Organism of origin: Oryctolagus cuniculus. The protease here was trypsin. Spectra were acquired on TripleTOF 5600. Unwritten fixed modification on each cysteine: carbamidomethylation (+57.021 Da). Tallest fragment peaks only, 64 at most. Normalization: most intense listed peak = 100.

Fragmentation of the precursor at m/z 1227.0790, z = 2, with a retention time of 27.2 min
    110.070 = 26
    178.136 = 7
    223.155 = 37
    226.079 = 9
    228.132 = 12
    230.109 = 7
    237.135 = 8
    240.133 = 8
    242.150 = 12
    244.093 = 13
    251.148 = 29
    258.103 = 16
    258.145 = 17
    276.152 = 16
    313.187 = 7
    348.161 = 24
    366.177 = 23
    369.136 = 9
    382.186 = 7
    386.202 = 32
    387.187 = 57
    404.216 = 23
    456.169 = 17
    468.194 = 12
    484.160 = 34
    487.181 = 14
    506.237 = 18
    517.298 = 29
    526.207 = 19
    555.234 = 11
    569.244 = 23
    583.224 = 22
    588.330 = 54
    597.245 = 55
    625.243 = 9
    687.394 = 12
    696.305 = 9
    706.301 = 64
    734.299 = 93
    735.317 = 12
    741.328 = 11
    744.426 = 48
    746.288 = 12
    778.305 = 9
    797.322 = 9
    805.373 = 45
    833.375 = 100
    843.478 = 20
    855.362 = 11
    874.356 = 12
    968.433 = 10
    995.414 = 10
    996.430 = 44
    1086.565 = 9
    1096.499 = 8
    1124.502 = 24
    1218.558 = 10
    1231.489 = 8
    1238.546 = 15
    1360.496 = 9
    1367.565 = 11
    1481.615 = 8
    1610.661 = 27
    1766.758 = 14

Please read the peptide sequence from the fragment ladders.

A neutral mass of 2452.143 Da follows from the precursor at m/z 1227.0790 with charge 2+.

From a start of water plus a proton (19.018), the y ions read from the C-terminal end:
y2 276.152: +257.134 = possibly A + W, or E + K, or R + T (order not shown)
y3 404.216: +128.064 = Q
y4 517.298: +113.082 = L/I
y5 588.330: +71.032 = A
y6 687.394: +99.064 = V
y7 744.426: +57.032 = G
y8 843.478: +99.052 = V
y10 1086.565: +243.087 = possibly D + Q, or E + N, or G + W (order not shown)
Last y ion to MH+: 1366.59 = unidentified residues

b-ion series, N-terminus onward, starting at 1.007 (a proton):
b2 251.148: +250.141 = possibly H + L/I (order not shown)
b3 366.177: +115.029 = D
b4 526.207: +160.030 = C(+57.02)
b5 597.245: +71.038 = A
b6 734.299: +137.054 = H
b7 833.375: +99.076 = V
b8 996.430: +163.055 = Y
b9 1124.502: +128.072 = Q
b10 1238.546: +114.044 = N
b12 1481.615: +243.069 = possibly D + Q, or E + N (order not shown)
b13 1610.661: +129.046 = E
b? 1766.758: +156.097 = possibly R, or G + V (order not shown)

Between the cleavages of b 1238.546 and y 1086.565, by the precursor mass: 129.05 = E
Between the cleavages of b 1481.615 and y 1086.565, by the precursor mass: 114.02 = N

Partial sequence: [250.141 Da]DCAHVYQNENEVGVALQ[257.134 Da]. Each L may be isoleucine.

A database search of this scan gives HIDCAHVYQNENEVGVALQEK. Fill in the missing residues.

250.141 = HI (calculated 250.143)
257.134 = EK (calculated 257.138)
Peptide mass: 2452.144 Da (calculated).

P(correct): 99%
Peak identities:
110.070 immonium H
223.155 a2
228.132 internal GVA
237.135 internal HV
242.150 internal LQ
244.093 internal NE
251.148 b2
258.145 y2-H2O
276.152 y2
313.187 internal ALQ
348.161 b3-H2O
366.177 b3
369.136 internal CAH
386.202 y3-H2O
387.187 y3-NH3
404.216 y3
484.160 internal DCAH
517.298 y4
526.207 b4
588.330 y5
597.245 b5
687.394 y6
734.299 b6
741.328 b12 2+
744.426 y7
797.322 b13-NH3 2+
805.373 a7
833.375 b7
843.478 y8
855.362 b14 2+
968.433 a8
996.430 b8
1086.565 y10
1096.499 a9
1124.502 b9
1218.558 p-NH3 2+
1238.546 b10
1367.565 b11
1481.615 b12
1610.661 b13
1766.758 b15